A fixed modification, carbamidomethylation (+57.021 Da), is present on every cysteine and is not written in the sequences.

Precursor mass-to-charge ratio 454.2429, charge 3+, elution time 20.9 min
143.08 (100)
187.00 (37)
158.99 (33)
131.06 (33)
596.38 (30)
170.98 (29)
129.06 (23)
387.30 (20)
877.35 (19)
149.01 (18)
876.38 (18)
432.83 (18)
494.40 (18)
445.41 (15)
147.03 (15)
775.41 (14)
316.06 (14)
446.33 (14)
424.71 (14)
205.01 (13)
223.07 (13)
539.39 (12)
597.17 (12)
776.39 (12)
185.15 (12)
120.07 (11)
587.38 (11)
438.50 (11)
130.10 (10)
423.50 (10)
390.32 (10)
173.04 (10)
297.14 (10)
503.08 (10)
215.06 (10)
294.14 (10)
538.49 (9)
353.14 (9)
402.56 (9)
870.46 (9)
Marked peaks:
y1 +K: 147.03
y4 +NEL: 503.08
y5(2+) +Q: 316.06
b3(2+) +KMI: 187.00
y1-H2O: 129.06
b2(2+) or y2(2+): 131.06
Potential peptides:
1) KMIEDLQNELK [favoured]
2) TAPEDFLGKGPTK [outside chance]
Observed mass: 1359.707 Da

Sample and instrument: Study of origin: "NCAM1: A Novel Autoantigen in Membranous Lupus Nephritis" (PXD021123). The specimen is from Homo sapiens. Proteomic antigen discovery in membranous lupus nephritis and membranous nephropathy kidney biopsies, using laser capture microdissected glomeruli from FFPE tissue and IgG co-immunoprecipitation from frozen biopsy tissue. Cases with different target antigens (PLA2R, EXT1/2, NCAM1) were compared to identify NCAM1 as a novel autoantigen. The sample: material: frozen kidney biopsy tissue; extract: IgG co-immunoprecipitation (protein G beads). The peptides come from proteins digested with trypsin. Which instrument and fragmentation? Orbitrap Fusion Lumos and HCD. MS2 resolution: low (0.5 m/z tolerance).